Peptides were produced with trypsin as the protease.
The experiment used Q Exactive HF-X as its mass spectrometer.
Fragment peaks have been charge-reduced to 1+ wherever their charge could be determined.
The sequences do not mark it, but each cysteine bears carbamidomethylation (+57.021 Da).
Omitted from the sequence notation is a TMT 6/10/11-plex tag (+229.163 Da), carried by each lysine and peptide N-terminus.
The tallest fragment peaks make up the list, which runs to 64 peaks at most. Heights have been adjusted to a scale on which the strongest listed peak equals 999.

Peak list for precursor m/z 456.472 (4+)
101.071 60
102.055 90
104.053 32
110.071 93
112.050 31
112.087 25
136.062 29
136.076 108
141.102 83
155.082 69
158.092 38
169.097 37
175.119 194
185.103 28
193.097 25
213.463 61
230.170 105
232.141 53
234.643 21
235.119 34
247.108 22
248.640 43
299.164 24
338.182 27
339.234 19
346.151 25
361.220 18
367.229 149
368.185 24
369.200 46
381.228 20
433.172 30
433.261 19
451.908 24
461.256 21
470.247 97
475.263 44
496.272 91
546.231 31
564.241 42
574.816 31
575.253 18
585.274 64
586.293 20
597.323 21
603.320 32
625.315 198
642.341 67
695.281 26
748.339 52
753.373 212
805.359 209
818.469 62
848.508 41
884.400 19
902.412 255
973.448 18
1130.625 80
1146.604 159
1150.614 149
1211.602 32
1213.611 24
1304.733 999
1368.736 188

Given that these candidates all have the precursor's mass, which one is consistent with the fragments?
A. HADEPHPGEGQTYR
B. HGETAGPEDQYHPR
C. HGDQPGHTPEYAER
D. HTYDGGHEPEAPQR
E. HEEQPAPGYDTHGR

HEEQPAPGYDTHGR (E).

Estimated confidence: 99%
Peak assignments: 101.071 [imm Q] | 102.055 [imm E] | 110.071 [imm H] | 112.087 [imm R-NH3] | 136.076 [imm Y] | 141.102 [internal PA-CO] | 155.082 [internal PG] | 158.092 [y(1)-NH3] | 169.097 [internal PA] | 175.119 [y(1)] | 185.103 [y(3)++] | 230.170 [cleaved tag] | 232.141 [y(2)] | 248.640 [b(2)++] | 339.234 [a(1)] | 367.229 [b(1)] | 368.185 [b(4)-H2O++] | 369.200 [y(3)] | 433.172 [internal PGYD] | 470.247 [y(4)] | 496.272 [b(2)] | 585.274 [y(5)] | 597.323 [a(3)] | 625.315 [b(3)] | 748.339 [y(6)] | 753.373 [b(4)] | 805.359 [y(7)] | 884.400 [y(8)-H2O] | 902.412 [y(8)] | 973.448 [y(9)]